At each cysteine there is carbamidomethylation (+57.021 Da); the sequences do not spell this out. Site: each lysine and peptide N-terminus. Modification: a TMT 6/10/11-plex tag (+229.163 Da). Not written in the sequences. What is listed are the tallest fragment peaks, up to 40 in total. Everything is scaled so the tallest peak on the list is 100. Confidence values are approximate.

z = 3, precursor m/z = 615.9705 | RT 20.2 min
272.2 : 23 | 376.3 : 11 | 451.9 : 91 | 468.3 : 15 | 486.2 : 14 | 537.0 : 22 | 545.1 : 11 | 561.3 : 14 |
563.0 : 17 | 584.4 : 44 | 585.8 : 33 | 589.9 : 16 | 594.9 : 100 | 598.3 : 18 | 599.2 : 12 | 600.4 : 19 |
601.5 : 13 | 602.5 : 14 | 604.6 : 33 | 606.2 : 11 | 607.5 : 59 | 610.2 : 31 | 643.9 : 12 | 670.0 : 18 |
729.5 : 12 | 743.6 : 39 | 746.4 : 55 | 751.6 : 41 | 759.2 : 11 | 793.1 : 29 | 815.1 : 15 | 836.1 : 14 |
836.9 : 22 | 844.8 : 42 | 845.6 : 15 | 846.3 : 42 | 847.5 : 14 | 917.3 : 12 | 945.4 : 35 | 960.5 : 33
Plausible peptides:
1. DSEREGQGYSFVSR: 99%
Modified residues: only the fixed ones
Elemental formula: C75[13C]4H121N22[15N]O28
Precursor mass error: +2.2 ppm
Matched intensity: 24%
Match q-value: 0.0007
Assignments:
b8++ 545.1
b3+ 561.3
p-H2O+++ 610.2
b10++ 670.0
b11++ 743.6
y13++ 751.6
b12++ 793.1
b13++ 836.9
b5+ 846.3
b5+ 13C 847.5

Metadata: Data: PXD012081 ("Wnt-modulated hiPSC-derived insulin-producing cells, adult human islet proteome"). In terms of species, the sample is from Homo sapiens. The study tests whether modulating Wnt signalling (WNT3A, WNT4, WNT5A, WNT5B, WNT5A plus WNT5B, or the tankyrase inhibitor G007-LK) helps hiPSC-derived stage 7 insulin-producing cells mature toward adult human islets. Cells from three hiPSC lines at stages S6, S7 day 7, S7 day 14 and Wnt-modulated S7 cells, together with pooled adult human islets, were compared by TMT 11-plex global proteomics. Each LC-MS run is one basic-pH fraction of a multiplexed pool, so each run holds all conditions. Sample details: run type: fraction series; material: hiPSC-derived pancreatic endocrine cells and adult pancreatic islets (mixed in TMT pool); extract: basic pH reversed-phase peptide fraction. For digestion, trypsin was used. Fragment spectra were generated by CID and measured on Orbitrap Fusion. Fragment m/z values are accurate only to about 0.5.